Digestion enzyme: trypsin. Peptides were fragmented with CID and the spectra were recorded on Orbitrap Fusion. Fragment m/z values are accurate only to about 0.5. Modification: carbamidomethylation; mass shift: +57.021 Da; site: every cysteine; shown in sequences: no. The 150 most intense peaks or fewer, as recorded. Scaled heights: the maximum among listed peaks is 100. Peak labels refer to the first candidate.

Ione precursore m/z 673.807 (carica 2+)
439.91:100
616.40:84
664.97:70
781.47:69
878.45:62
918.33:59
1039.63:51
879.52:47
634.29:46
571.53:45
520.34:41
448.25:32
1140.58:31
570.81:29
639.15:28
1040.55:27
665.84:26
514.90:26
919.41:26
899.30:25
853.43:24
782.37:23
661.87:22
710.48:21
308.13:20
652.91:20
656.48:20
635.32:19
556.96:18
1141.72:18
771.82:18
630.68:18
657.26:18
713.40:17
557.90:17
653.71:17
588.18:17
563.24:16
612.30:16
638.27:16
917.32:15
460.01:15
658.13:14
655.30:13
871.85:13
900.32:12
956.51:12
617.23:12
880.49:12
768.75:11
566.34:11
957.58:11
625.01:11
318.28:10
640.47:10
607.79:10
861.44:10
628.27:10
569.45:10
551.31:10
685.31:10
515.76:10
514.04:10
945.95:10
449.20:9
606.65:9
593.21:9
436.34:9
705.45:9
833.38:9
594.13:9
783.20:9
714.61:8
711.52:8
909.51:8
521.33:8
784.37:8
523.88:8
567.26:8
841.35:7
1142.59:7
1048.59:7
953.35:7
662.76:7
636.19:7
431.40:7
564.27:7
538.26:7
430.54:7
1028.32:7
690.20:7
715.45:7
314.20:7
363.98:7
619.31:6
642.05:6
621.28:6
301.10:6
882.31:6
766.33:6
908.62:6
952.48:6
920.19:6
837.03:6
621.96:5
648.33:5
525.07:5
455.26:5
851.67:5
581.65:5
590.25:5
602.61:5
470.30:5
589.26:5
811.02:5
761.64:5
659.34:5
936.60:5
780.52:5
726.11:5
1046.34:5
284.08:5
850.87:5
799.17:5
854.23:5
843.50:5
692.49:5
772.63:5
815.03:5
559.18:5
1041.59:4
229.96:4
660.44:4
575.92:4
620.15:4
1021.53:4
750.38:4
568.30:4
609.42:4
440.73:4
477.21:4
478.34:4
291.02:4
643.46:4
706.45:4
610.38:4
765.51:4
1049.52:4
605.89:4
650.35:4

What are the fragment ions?
b3: 229.96
b4: 301.10
y3: 448.25
y3 iso1: 449.20
y4: 563.24
y4 iso1: 564.27
b6: 566.34
y11 2+: 616.40
y5: 634.29
y5 iso1: 635.32
parent-H2O 2+: 664.97
b7: 713.40
b8-H2O: 766.33
y6: 781.47
y6 iso1: 782.37
b9-NH3: 882.31
b9: 899.30
b9 iso1: 900.32
y7: 918.33
y7 iso1: 919.41

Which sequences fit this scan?
DGGAQHFADCLR (98%)

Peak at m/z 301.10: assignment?
For m/z 301.10, the assignment is b4: the first 4 residues (DGGA), charge 1+.

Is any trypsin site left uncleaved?
None were missed.